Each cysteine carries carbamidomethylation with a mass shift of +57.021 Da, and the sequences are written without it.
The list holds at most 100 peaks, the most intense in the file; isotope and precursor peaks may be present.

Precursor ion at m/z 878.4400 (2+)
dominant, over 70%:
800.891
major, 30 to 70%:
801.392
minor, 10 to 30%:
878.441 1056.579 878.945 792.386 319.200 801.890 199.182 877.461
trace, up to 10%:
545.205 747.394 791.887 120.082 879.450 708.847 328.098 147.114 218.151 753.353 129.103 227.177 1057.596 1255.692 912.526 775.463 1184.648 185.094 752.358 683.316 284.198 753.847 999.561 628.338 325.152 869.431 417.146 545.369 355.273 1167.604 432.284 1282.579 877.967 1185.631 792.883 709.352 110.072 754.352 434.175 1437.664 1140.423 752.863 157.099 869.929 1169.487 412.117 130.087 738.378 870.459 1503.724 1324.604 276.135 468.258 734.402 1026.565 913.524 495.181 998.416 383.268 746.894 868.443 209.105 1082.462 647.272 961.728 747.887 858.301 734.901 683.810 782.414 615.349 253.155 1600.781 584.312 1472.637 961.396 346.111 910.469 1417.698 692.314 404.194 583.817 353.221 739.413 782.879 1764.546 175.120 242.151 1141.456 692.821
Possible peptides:
- (carb)-LPSCAQGSHTELLTAK, probability 90%
Chemical formula: C73H122N22O26S
Intensity explained: 35%
Backbone bonds with an ion: 13 of 15
Precursor neutral mass: 1754.865 Da
Stretches of unproven order: P2-C4
Matched peaks: [(878.441, "p++"), (1056.579, "y10"), (878.945, "p++ isotope"), (792.386, "y15-NH3++ isotope"), (319.200, "y3"), (791.887, "y15-NH3++"), (879.450, "p++ 2nd isotope"), (147.114, "y1"), (218.151, "y2"), (129.103, "a1"), (1255.692, "y12"), (912.526, "y8"), (775.463, "y7"), (1184.648, "y11"), (999.561, "y9"), (628.338, "y12++"), (869.431, "p-H2O++"), (545.369, "y5"), (1167.604, "y11-NH3"), (432.284, "y4"), (792.883, "y15-NH3++ 2nd isotope"), (110.072, "Imm-H"), (157.099, "b1"), (869.929, "p-H2O++ isotope"), (130.087, "y1-NH3"), (1324.604, "b12"), (913.524, "y8 isotope"), (1082.462, "b10"), (584.312, "y11-NH3++"), (583.817, "y11-H2O++")]

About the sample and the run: The biological source of the sample is Homo sapiens. Protease: trypsin. Fragment ions were generated by HCD.